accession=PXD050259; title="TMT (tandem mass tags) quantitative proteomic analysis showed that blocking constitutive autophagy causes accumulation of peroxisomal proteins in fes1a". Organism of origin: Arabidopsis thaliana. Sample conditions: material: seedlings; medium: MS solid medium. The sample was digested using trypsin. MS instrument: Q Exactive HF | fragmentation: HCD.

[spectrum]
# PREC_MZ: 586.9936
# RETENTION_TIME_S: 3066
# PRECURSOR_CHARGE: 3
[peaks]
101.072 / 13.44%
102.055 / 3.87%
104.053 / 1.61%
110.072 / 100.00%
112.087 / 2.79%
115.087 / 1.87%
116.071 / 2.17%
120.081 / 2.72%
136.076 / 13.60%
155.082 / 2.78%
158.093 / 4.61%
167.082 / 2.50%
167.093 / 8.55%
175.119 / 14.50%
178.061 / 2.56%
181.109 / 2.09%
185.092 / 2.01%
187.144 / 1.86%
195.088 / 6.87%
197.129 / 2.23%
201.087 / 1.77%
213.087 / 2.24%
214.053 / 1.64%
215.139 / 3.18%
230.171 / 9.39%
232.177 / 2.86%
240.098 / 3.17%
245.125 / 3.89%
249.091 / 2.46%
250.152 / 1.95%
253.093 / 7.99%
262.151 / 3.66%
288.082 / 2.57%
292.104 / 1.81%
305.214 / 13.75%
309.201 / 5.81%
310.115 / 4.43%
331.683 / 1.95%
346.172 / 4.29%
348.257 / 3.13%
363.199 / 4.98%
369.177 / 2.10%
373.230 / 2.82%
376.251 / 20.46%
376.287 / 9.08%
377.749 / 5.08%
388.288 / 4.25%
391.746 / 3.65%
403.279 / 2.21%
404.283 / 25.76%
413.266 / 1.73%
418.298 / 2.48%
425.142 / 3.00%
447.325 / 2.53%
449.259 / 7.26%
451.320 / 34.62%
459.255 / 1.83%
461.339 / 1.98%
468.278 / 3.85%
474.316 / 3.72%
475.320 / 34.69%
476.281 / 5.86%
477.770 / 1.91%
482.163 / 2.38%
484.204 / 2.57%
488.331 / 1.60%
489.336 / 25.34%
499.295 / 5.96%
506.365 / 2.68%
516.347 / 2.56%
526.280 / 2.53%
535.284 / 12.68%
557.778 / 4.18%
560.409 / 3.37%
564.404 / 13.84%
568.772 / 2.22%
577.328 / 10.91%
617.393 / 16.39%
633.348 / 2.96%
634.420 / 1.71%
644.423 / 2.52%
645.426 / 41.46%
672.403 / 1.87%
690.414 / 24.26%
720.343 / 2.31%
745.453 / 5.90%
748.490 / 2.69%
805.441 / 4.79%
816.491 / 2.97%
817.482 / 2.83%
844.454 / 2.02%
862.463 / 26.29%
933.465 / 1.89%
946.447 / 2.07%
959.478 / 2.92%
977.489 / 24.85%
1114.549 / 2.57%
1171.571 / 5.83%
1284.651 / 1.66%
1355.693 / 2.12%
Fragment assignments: {"y1 +R": 175.12, "y2 +S": 262.15, "y3 +T": 363.20, "y4 +L": 476.28, "y5 +T": 577.33, "y6 +L": 690.41, "y7 +D": 805.44, "y8 +G": 862.46, "y9 +D": 977.49, "y10 +H": 1114.55, "y10²⁺": 557.78, "y11 +G": 1171.57, "y12 +L": 1284.65, "y13 +A": 1355.69, "b1 +[TMTpro]-V": 404.28, "b2 +A": 475.32, "b4 +LG": 645.43, "b5²⁺ +H": 391.75, "b6²⁺ +D": 449.26, "b7²⁺ +G": 477.77, "b8²⁺ +D": 535.28, "y1-NH3": 158.09, "y2-NH3": 245.13, "y3-NH3": 346.17, "y4-NH3": 459.26, "y6-H2O": 672.40, "y8-H2O": 844.45, "y9-H2O": 959.48, "b8-H2O²⁺": 526.28, "b10-H2O²⁺": 633.35, "a1": 376.29, "a2": 447.33, "a3": 560.41, "int(GH-CO)": 167.09, "int(LT-CO)": 187.14, "int(GH)": 195.09, "int(LT-H2O)": 197.13, "int(LT)": 215.14, "int(HD)": 253.09, "int(DGD)": 288.08, "int(GHD)": 310.12, "int(HDGD)": 425.14, "immonium H": 110.07, "immonium R-NH3": 112.09, "whole tag": 305.21}
Potential peptides:
1) [TMTpro]-VALGHDGDLTLTSR - 99%
Modified residues: a TMTpro tag on the N-terminus
Elemental formula: C69[13C]7H128N20[15N]2O25
Theoretical neutral mass: 1757.9597 Da
Cleavages seen: 13 of 13
Order taken from the database: none